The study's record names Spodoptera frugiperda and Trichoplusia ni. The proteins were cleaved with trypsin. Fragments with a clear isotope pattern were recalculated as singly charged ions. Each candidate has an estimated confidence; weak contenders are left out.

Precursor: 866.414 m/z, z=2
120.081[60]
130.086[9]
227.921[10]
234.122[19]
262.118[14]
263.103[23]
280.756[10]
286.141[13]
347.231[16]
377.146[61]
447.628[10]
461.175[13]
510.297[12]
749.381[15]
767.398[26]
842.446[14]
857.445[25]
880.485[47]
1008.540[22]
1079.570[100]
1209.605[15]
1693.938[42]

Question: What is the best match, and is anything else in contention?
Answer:
* FDNFEAQIEQYSLK	99%

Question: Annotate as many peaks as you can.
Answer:
| m/z | ion |
|---|---|
| 1079.570 | y9 |
| 377.146 | b3 |
| 120.081 | imm. F |
| 880.485 | y7 |
| 767.398 | y6 |
| 263.103 | b2 |
| 1008.540 | y8 |
| 347.231 | y3 |
| 749.381 | y6-H2O |
| 262.118 | internal NF |
| 510.297 | y4 |
| 130.086 | y1-NH3 |

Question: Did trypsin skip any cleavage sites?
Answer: Missed sites: 0.

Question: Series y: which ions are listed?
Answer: y3, y4, y6, y7, y8 and y9.

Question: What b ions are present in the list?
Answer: b2 and b3.